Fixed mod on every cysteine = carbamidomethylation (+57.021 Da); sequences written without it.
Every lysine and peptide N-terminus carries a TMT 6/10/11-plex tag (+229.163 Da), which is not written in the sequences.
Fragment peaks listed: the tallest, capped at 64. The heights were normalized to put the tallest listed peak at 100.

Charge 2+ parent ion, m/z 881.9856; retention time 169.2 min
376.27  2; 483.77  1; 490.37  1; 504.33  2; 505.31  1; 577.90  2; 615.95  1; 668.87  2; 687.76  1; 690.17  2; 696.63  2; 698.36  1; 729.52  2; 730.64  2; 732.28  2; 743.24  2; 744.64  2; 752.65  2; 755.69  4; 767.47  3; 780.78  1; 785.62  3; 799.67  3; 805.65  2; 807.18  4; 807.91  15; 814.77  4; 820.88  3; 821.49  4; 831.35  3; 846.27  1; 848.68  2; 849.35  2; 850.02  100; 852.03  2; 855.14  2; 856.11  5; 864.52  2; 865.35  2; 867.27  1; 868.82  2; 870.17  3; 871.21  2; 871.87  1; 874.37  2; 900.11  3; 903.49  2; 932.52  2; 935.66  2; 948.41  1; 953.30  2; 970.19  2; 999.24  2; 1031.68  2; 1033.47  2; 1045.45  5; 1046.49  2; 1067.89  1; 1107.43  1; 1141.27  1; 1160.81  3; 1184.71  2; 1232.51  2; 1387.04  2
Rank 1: M(+15.99)LLEVLWETVER
P(correct): 0.90
Next best: none
Modifications: oxidation on M1 | Monoisotopic mass: 1761.9538 Da | Intensity explained: 2% | Cleavages seen: 2 of 11 | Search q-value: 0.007 | Species: Paratrimastix pyriformis | Order taken from the database: M1-L3, V5-R12
Assigned peaks: 1031.68 y8; 1160.81 y9

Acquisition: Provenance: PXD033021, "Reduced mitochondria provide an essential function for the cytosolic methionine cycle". The origin of the sample is Paratrimastix pyriformis. Sample details: material: cells; tmt channels: differential centrifugation subcellular fractions (LOPIT). Proteolysis: trypsin. Acquisition details: instrument Orbitrap Fusion, fragmentation CID. The fragment scans are low resolution (about ±0.5 m/z).